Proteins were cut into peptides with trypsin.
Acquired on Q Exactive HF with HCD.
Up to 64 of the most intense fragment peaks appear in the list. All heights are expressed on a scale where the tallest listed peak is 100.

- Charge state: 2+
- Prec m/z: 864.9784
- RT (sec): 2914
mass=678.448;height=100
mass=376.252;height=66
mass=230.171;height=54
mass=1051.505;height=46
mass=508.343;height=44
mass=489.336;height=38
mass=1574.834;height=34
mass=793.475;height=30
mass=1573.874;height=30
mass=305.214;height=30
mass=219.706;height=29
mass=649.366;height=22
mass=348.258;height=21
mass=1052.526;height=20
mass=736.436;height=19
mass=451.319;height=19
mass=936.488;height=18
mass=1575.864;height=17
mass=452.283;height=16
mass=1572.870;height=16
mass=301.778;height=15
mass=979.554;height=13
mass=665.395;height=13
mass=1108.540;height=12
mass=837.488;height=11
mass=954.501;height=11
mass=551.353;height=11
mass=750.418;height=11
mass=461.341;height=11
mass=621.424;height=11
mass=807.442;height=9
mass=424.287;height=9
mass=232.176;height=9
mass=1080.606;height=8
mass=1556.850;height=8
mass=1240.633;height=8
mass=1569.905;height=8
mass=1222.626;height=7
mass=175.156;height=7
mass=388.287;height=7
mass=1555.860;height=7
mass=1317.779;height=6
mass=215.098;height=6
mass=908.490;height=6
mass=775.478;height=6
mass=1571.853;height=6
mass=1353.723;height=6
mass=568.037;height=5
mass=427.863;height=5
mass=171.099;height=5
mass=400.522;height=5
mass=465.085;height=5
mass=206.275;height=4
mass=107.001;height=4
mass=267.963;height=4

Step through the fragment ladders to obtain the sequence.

Precursor (2+) at m/z 864.9784: neutral mass 1727.942 Da.

Beginning at water plus a proton (19.018), read the y ions from the C-terminus:
y1 451.319: +432.301 = K(+304.21)
y2 508.343: +57.024 = G
y3 621.424: +113.081 = L/I
y4 678.448: +57.024 = G
y5 793.475: +115.027 = maybe D
y ion 979.554: +186.079 = a gap that fits W, or A + D, or E + G (order open)
y ion 1080.606: +101.052 = T
y ion 1240.633: +160.027 = C(+57.02)
y ion 1353.723: +113.090 = L/I
From the final y ion to the full peptide (MH+): 375.23 = A with the terminal +304.21

b ladder as read from the N-terminus, with a proton (1.007) as the base:
b1 376.252: +375.245 = A with the terminal +304.21
b2 489.336: +113.084 = L/I
b3 649.366: +160.030 = C(+57.02)
b4 750.418: +101.052 = T
b5 807.442: +57.024 = G
b6 936.488: +129.046 = E
b7 1051.505: +115.017 = maybe D
b8 1108.540: +57.035 = G
Final b -> MH+ less water: 602.40 = a gap (residues unknown)

Partial sequence: (+304.21)-ALC(+57.02)TGE{115.017}GLGK(+304.21). Mass does not tell L from I, so L stands for either.

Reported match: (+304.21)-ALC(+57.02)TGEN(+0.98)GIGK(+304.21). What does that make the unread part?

N(+0.98) weighs 115.027, for the gap of 115.017.
Calculated mass 1727.937 Da; observed 1727.942 Da.

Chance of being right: 0.99
Peak assignments: tag ion at 305.214, a1 at 348.258, b1 at 376.252, y1 at 451.319, a2 at 461.341, b2 at 489.336, y2 at 508.343, y3 at 621.424, b3 at 649.366, y4 at 678.448, b4 at 750.418, y5 at 793.475, b5 at 807.442, a6 at 908.490, b6 at 936.488, y7 at 979.554, b7 at 1051.505, y8 at 1080.606, b8 at 1108.540, y9-H2O at 1222.626, y9 at 1240.633, y10 at 1353.723